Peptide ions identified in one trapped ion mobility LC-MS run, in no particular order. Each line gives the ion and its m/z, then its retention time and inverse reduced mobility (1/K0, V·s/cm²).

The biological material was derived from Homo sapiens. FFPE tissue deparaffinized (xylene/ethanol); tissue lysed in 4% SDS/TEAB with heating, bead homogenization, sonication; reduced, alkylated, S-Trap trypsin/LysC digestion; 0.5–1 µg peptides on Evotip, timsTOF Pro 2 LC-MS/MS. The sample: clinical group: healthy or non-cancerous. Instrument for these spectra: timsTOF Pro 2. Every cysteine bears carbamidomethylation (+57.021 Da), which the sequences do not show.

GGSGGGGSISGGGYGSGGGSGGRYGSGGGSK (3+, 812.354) RT 7.6 min; 1/K0 = 0.868
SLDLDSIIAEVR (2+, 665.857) RT 41.1 min; 1/K0 = 0.920
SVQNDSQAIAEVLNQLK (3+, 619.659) RT 35.3 min; 1/K0 = 0.871
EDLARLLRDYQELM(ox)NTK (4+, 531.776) RT 31.1 min; 1/K0 = 0.766